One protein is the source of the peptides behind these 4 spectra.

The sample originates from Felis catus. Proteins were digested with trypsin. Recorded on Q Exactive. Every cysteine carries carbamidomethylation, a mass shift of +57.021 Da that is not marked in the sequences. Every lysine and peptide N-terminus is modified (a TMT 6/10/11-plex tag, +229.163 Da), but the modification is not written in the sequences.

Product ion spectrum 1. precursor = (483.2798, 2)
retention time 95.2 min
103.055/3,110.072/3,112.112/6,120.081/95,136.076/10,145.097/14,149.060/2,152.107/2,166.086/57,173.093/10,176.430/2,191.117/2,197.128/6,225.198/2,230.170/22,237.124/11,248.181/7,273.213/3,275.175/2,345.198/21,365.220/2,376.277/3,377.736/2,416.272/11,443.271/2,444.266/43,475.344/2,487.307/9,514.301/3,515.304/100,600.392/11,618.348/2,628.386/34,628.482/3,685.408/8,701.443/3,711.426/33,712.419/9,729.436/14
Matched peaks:
ion	m/z
y1	166.086
y2	237.124
b1	345.198
b2	444.266
b3	515.304
b4	628.386
b5	729.436
b5-H2O	711.426
a2	416.272
a3	487.307
a4	600.392
a5	701.443
internal TA-CO	145.097
internal TA	173.093
F immonium	120.081
tag ion	230.170
Best candidate: DVALTAF
Conf.: 99%
Not ruled out: none

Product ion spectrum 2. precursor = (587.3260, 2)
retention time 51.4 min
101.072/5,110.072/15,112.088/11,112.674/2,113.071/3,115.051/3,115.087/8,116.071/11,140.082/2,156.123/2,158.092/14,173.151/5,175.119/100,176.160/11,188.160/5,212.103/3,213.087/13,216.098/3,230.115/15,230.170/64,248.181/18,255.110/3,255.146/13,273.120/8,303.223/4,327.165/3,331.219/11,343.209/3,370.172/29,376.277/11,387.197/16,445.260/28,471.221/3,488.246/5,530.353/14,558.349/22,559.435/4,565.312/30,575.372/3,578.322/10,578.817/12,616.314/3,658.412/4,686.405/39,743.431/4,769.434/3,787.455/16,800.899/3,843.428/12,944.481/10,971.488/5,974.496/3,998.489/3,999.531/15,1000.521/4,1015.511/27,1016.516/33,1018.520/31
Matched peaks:
ion	m/z
y1	175.119
y3	387.197
y4	488.246
y5	616.314
y7	843.428
b1	331.219
b2	445.260
b3	558.349
b4	686.405
b5	787.455
b7	999.531
y1-NH3	158.092
y2-NH3	273.120
y3-NH3	370.172
y4-NH3	471.221
b5-H2O	769.434
a1	303.223
a3	530.353
a4	658.412
p-H2O++	578.322
p-NH3++	578.817
internal QT-H2O	212.103
internal PD	213.087
internal QT	230.115
internal QTP	327.165
Q immonium	101.072
R-NH3 immonium	112.088
tag ion	230.170
Best candidate: TNLQTPDR
Conf.: 99%
Not ruled out: none

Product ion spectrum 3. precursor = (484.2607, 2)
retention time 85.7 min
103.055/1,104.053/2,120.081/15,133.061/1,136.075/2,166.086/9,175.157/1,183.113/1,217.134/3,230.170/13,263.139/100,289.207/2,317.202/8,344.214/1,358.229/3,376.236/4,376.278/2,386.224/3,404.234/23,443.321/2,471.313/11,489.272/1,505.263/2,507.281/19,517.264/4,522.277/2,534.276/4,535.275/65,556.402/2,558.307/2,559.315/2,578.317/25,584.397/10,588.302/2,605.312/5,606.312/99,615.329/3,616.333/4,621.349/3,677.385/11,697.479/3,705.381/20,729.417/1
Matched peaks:
ion	m/z
y1	166.086
y2	263.139
b1	317.202
b2	404.234
b3	535.275
b4	606.312
b5	705.381
b2-H2O	386.224
b3-H2O	517.264
b4-H2O	588.302
a1	289.207
a2	376.236
a3	507.281
a4	578.317
a5	677.385
M immonium	104.053
F immonium	120.081
tag ion	230.170
Best candidate: SSMAVPF
Conf.: 99%
Not ruled out: none

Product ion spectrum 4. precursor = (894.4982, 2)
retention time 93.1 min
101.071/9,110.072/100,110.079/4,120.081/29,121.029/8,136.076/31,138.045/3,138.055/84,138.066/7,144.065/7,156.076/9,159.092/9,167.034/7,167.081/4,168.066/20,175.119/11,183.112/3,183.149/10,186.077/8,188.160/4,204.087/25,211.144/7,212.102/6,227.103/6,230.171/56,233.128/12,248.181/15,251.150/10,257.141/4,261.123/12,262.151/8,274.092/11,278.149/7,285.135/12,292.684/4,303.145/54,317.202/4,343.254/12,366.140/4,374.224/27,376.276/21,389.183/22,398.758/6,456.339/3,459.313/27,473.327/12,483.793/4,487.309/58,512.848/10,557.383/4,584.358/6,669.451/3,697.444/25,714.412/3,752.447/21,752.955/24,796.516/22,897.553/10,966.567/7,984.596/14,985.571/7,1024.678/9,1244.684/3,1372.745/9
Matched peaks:
ion	m/z
y2	303.145
b1	317.202
b2	374.224
b3	487.309
b4	584.358
b5	697.444
b6	796.516
b7	897.553
b8	984.596
b10	1244.684
b11	1372.745
y2-H2O	285.135
b8-H2O	966.567
a3	459.313
a5	669.451
internal IP-CO	183.149
internal IP	211.144
internal PY-CO	233.128
internal IH	251.150
internal PY	261.123
internal PYQ	389.183
Q immonium	101.071
H immonium	110.072
F immonium	120.081
Y immonium	136.076
tag ion	230.171
Best candidate: SGIPIVTSPYQIHF
Conf.: 99%
Not ruled out: none

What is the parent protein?
Complement C3 (C3, A0ABI8ASK7).